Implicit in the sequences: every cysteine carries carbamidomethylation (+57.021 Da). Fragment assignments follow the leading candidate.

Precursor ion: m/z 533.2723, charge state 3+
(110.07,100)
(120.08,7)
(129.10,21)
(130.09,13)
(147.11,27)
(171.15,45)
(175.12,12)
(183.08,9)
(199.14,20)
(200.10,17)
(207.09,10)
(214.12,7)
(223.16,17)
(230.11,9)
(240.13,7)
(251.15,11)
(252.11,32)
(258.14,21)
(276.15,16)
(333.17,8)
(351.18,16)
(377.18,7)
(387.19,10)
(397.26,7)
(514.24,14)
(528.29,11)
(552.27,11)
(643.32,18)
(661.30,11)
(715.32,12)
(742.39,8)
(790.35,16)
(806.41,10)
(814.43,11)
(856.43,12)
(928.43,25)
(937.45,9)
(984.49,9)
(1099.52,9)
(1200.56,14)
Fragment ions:
mz,ion
147.11,y1
397.26,y3
528.29,y4
643.32,y5
984.49,y9
1099.52,y10
1200.56,y11
199.14,b2
129.10,y1-H2O
130.09,y1-NH3
661.30,b13-NH3^2
171.15,a2
200.10,int AQ
214.12,int NV
223.16,int HL-CO
230.11,int QT
251.15,int HL
110.07,imm H
Top hit: VVAQTDGANVDMHLK
Chance of being right: 0.99
Mods: none | Formula: C67H112N20O23S | Calculated mass: 1596.7930 Da | Matched intensity: 56% | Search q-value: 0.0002 | Protein: Gap junction alpha-1 protein (GJA1, P18246) | Residues: 115-129 | Neutral mass: 1596.795 Da

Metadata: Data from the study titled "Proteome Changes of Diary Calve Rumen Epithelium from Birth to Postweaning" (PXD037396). Sample species: Bos taurus. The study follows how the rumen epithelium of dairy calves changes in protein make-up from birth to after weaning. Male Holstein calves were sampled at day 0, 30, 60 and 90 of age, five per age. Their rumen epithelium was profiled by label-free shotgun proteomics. Experimental condition: strain: Holstein; material: rumen epithelium. The proteins were cleaved with trypsin. Data were collected with HCD fragmentation on Q Exactive HF.